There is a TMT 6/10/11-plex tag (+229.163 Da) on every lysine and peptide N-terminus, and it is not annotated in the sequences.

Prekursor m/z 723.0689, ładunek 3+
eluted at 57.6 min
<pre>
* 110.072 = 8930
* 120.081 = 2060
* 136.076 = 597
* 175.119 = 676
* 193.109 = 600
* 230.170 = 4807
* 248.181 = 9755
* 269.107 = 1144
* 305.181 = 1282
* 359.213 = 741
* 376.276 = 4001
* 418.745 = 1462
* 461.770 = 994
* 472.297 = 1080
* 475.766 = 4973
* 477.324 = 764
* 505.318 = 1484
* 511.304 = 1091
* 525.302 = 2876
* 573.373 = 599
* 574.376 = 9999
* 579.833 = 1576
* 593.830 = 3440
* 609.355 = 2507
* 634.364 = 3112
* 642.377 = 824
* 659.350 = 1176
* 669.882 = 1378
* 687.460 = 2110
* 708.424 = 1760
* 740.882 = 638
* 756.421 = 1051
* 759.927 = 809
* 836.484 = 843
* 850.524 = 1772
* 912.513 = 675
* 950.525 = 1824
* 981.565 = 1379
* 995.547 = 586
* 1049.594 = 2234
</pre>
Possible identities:
- ELHVQNVHMYLPTK | 0.99
Modifications: only the fixed ones | Theoretical neutral mass: 2166.2025 Da | Matched intensity: 70% | Bond coverage: 13 of 13 | Protein: Phosphorylase b kinase regulatory subunit (PHKA1, A0A3Q2IC82) | Protein positions: 708-721 | Protein's organism: Equus caballus | Neutral mass: 2166.185 Da
Interpreted peaks: 574.38 [y3], 110.07 [immonium H], 475.77 [b6²⁺], 230.17 [intact tag], 376.28 [y1], 593.83 [b8²⁺], 525.30 [b7²⁺], 609.36 [b3], 1049.59 [b7], 687.46 [y4], 950.53 [b6], 850.52 [y5], 708.42 [b4], 418.75 [b5²⁺], 981.57 [y6], 305.18 [b3²⁺], 659.35 [b9²⁺], 269.11 [int(HM)], 472.30 [b2], 836.48 [b5], 477.32 [y2], 359.21 [b1], 740.88 [b10²⁺], 136.08 [immonium Y]

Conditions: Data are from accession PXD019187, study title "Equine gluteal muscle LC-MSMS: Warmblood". The sample was prepared from Equus caballus. Enzyme: trypsin. Which instrument? Q Exactive HF.